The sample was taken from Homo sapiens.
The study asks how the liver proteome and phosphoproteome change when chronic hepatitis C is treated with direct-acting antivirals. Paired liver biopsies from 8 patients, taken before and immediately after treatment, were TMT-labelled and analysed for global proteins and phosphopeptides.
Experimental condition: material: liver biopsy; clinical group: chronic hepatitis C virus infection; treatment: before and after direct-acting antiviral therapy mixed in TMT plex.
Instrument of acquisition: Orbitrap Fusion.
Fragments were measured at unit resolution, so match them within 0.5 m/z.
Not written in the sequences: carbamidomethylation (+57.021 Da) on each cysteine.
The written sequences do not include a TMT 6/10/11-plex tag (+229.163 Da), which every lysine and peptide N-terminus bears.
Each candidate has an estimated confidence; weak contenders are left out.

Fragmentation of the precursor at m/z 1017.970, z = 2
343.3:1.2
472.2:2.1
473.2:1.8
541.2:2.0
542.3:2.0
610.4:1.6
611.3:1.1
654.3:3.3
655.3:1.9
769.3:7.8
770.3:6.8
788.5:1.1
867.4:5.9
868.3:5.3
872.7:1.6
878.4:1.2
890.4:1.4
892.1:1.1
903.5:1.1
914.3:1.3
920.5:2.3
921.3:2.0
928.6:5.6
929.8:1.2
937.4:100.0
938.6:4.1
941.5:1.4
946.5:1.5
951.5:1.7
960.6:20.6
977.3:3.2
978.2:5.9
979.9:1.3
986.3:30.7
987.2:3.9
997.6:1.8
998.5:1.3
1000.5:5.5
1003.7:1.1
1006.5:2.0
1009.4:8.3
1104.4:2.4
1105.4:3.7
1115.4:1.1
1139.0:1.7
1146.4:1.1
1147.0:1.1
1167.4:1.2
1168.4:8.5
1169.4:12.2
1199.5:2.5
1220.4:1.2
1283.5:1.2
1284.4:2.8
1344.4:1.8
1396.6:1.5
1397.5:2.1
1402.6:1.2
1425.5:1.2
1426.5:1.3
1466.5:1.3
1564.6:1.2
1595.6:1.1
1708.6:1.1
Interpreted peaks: -
Leading candidate: unassigned
Observed mass: 2033.925 Da